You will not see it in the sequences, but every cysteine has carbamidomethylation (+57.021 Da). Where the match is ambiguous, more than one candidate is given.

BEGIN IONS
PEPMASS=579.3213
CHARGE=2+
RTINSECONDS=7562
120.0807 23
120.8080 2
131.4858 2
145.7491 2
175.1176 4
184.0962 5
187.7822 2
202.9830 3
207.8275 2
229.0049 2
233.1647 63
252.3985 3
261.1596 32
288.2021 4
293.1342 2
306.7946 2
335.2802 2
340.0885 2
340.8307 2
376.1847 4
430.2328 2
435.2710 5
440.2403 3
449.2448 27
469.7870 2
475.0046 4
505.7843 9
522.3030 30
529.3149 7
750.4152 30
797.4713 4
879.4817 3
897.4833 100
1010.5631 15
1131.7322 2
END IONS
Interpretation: FLFK[Succinyl]SFIR, 99%
PTMs: succinylation on K4
Molecular formula: C58H84N12O13
Precursor error: -0.0 ppm
Bonds covered: 7 of 7
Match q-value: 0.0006
Protein match: Probable oxidoreductase AIM17 (AIM17, P23180)
Location: 386-393
Organism: Saccharomyces cerevisiae
Neutral mass: 1156.628 Da
What each peak is:
120.0807	immonium F
175.1176	y1
233.1647	a2
261.1596	b2
288.2021	y2
376.1847	int. FK[Succinyl]
435.2710	y3
440.2403	y6-H2O(2+)
449.2448	y6(2+)
505.7843	y7(2+)
522.3030	y4
750.4152	y5
897.4833	y6
1010.5631	y7

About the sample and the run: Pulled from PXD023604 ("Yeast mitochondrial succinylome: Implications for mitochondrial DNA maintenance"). Organism: Saccharomyces cerevisiae. Digestion of the proteins employed trypsin. Mass spectrometer: LTQ Orbitrap Elite. Fragmentation method: HCD.